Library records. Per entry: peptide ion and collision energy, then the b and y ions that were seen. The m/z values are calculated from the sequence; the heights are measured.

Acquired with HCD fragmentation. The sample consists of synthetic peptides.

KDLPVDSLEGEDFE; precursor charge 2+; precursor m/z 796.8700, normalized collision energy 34
    m/z 148.060 intensidad 100 y1
    m/z 295.129 intensidad 87 y2
    m/z 357.213 intensidad 69 b3
    m/z 1298.611 intensidad 44 b12
    m/z 668.361 intensidad 41 b6
    m/z 553.334 intensidad 31 b5
    m/z 997.520 intensidad 31 b9
    m/z 868.477 intensidad 29 b8
    m/z 244.129 intensidad 24 b2
    m/z 755.393 intensidad 18 b7
    m/z 410.156 intensidad 16 y3
    m/z 1183.584 intensidad 11 b11
    m/z 1054.542 intensidad 8 b10
    m/z 596.220 intensidad 6 y5
    m/z 725.262 intensidad 5 y6
    m/z 499.264 intensidad 4 b9(2+)
    m/z 454.266 intensidad 3 b4

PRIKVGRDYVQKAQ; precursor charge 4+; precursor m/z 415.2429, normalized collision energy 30
    m/z 147.076 intensidad 100 y1
    m/z 254.161 intensidad 56 b2
    m/z 656.878 intensidad 49 b11(2+)
    m/z 532.778 intensidad 47 y9(2+)
    m/z 592.849 intensidad 42 b10(2+)
    m/z 582.312 intensidad 39 y10(2+)
    m/z 543.314 intensidad 36 b9(2+)
    m/z 474.267 intensidad 35 y4
    m/z 461.783 intensidad 34 b8(2+)
    m/z 495.340 intensidad 28 b4
    m/z 248.174 intensidad 26 b4(2+)
    m/z 504.632 intensidad 25 b13(3+)
    m/z 218.114 intensidad 24 y2
    m/z 438.254 intensidad 24 b11(3+)
    m/z 346.208 intensidad 21 y3
    m/z 297.708 intensidad 19 b5(2+)
    m/z 362.545 intensidad 19 b9(3+)
    m/z 308.191 intensidad 18 b8(3+)
    m/z 395.568 intensidad 13 b10(3+)
    m/z 520.970 intensidad 13 y13(3+)
    m/z 720.925 intensidad 9 b12(2+)

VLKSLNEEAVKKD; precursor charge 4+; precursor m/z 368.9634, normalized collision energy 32
    m/z 262.140 intensidad 100 y2
    m/z 390.235 intensidad 87 y3
    m/z 560.340 intensidad 65 y5
    m/z 566.796 intensidad 41 y10(2+)
    m/z 489.303 intensidad 36 y4
    m/z 689.383 intensidad 35 y6
    m/z 466.738 intensidad 30 y8(2+)
    m/z 134.045 intensidad 25 y1
    m/z 630.843 intensidad 25 y11(2+)
    m/z 932.468 intensidad 25 y8
    m/z 818.425 intensidad 22 y7
    m/z 280.674 intensidad 17 y5(2+)
    m/z 523.280 intensidad 13 y9(2+)
    m/z 420.898 intensidad 10 y11(3+)
    m/z 245.155 intensidad 9 y4(2+)
    m/z 345.195 intensidad 8 y6(2+)
    m/z 213.160 intensidad 5 b2